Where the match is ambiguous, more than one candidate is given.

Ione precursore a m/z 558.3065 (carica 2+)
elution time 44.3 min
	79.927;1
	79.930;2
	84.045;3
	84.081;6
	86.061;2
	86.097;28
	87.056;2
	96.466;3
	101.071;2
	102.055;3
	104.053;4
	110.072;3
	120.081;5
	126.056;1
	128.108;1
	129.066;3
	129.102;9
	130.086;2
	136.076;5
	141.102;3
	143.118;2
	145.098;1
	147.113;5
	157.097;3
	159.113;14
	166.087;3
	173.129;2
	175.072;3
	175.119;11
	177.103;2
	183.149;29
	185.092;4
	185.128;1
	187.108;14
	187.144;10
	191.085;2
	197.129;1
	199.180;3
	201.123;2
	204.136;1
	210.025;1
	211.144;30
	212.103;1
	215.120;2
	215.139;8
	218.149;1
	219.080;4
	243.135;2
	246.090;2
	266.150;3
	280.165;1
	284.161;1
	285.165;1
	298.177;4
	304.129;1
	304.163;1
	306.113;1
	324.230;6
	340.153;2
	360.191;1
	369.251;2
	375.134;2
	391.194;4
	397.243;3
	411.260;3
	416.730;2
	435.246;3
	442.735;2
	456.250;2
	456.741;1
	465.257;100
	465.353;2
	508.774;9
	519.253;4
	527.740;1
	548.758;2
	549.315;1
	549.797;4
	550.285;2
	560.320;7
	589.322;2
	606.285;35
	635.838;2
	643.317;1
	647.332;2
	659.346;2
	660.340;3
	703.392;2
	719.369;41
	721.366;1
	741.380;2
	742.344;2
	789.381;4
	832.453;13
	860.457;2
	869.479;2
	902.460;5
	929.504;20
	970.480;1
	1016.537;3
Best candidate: VSPLISQSER
Match probability: 99%
Modified residues: none | Elemental formula: C47H82N14O17 | Monoisotopic mass: 1114.5982 Da | Precursor mass error: +0.2 ppm | Explained intensity: 71% | Backbone bonds with an ion: 9 of 9 | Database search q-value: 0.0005 | Stretches of unproven order: none
Interpreted peaks:
- 84.045: Imm-E-H2O
- 86.097: Imm-L/I
- 101.071: Imm-Q
- 102.055: Imm-E
- 157.097: int. SP-CO
- 159.113: a2
- 173.129: int. IS-CO
- 175.119: y1
- 183.149: int. PL-CO
- 185.092: int. SP
- 187.108: b2
- 201.123: int. IS
- 211.144: int. PL
- 266.150: b3-H2O
- 280.165: int. SPL-H2O
- 284.161: b3
- 298.177: int. SPL
- 304.163: y2
- 324.230: int. PLI
- 360.191: y6 2+
- 369.251: a4
- 391.194: y3
- 397.243: b4
- 411.260: int. SPLI
- 416.730: y7 2+
- 456.250: y8-H2O 2+
- 456.741: y8-NH3 2+
- 465.257: y8 2+
- 508.774: y9 2+
- 519.253: y4
- 549.797: precursor-NH3 2+
- 606.285: y5
- 719.369: y6
- 832.453: y7
- 929.504: y8
- 1016.537: y9

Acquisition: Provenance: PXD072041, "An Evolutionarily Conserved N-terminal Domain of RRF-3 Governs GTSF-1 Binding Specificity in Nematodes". Species in the dataset: Caenorhabditis briggsae and Pristionchus pacificus. The study tests whether the nematode GTSF-1 binds the RNA-dependent RNA polymerase RRF-3, rather than PIWI, across nematode species, and maps the binding domain. Immunoprecipitation with mass spectrometry of GTSF-1 from gravid adult lysates of C. briggsae and P. pacificus was compared with rabbit IgG control pull-downs or gtsf-1 deletion animals, with 4 biological replicates. Sample details: material: whole animals (gravid adults); genotype: wild type; treatment: IgG control (rabbit IgG); time: adult; extract: immunoprecipitation. Proteolysis: trypsin. Spectra were recorded on Q Exactive Plus using HCD fragmentation.